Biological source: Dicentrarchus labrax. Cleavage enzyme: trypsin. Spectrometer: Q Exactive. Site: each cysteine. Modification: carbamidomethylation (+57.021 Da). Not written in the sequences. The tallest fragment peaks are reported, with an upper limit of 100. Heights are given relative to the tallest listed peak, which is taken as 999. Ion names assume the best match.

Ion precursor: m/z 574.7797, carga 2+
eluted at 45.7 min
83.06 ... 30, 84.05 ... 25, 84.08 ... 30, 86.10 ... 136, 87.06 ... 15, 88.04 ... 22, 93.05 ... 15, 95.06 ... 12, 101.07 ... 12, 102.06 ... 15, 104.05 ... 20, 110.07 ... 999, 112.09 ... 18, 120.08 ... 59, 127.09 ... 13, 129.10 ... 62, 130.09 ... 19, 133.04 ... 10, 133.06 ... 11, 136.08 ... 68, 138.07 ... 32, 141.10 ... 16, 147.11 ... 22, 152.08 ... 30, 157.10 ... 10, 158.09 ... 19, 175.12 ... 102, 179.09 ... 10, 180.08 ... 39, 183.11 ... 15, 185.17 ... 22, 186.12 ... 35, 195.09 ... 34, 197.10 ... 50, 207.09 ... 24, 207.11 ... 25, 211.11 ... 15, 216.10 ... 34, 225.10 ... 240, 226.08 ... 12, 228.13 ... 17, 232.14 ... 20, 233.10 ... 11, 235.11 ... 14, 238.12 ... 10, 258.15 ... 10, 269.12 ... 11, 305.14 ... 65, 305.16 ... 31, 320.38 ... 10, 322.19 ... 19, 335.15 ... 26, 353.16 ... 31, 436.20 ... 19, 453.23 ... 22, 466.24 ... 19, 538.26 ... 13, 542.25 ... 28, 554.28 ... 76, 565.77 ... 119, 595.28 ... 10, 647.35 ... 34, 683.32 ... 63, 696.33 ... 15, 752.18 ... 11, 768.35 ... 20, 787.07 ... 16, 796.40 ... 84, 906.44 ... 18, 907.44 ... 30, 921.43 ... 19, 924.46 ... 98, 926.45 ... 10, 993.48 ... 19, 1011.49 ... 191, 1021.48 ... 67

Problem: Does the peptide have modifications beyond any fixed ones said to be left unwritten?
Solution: None.

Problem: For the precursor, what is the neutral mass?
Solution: A neutral mass of 1147.545 Da follows from (m/z − 1.00728) × 2.

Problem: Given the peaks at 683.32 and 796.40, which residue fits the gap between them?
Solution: Taking the difference yields 113.08, in agreement with leucine or isoleucine (L/I), residue mass 113.08.

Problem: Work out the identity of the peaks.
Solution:
175.12	y1+ +R
322.19	y2+ +F
453.23	y3+ +M
554.28	y4+ +T
683.32	y5+ +E
796.40	y6+ +L
924.46	y7+ +Q
1011.49	y8+ +S
225.10	b2+ +HS
353.16	b3+ +Q
466.24	b4+ +L
595.28	b5+ +E
696.33	b6+ +T
158.09	y1-NH3+
305.16	y2-NH3+
436.20	y3-NH3+
269.12	y4-NH3++
906.44	y7-H2O+
907.44	y7-NH3+
993.48	y8-H2O+
207.09	b2-H2O+
335.15	b3-H2O+
197.10	a2+
565.77	p-H2O++
216.10	internal SQ
233.10	internal TM
84.05	imm E-H2O
86.10	imm L/I
101.07	imm Q
102.06	imm E
104.05	imm M
110.07	imm H
112.09	imm R-NH3
120.08	imm F

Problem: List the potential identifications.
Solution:
- HSQLETMFR (prob. 99%)

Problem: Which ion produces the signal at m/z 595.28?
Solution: The peak at m/z 595.28 is assigned to b5+, which represents the first 5 residues (HSQLE), charge 1+.

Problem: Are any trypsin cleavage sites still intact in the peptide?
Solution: No missed cleavages.

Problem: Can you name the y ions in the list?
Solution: y1, y2, y3, y4, y5, y6, y7 and y8.